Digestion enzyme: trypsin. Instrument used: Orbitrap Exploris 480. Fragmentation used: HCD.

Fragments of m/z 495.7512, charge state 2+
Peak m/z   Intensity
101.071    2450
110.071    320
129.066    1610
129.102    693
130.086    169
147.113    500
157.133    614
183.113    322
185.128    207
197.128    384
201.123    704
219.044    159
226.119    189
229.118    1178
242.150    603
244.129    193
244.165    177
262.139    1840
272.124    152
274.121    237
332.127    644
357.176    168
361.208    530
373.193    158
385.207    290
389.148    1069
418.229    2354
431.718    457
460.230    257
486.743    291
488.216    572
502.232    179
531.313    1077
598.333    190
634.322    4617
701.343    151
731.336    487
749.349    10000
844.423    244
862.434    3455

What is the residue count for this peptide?
10 amino acid residues.

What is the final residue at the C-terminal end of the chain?
K (lysine).

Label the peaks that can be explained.
- 101.07: a2
- 129.07: b2
- 129.10: y1-H2O
- 130.09: y1-NH3
- 147.11: y1
- 157.13: int AL-CO
- 185.13: int AL
- 201.12: int LD-CO
- 219.04: int DC
- 229.12: int LD
- 242.15: b3
- 244.13: y2-H2O
- 262.14: y2
- 272.12: int GVD
- 274.12: int CLG
- 332.13: int LDC
- 357.18: b4
- 361.21: y3
- 373.19: int CLGV
- 385.21: int LGVD
- 389.15: int DCLG
- 418.23: y4
- 431.72: y8 2+
- 486.74: precursor-H2O 2+
- 531.31: y5
- 634.32: y6
- 731.34: y7-H2O
- 749.35: y7
- 844.42: y8-H2O
- 862.43: y8

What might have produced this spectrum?
GALDCLGVDK (high, 99%)

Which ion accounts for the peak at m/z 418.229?
The signal at m/z 418.229 corresponds to y4, namely the last 4 residues (GVDK), charge 1+.

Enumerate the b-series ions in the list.
b2, b3 and b4.

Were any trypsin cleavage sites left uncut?
No, none.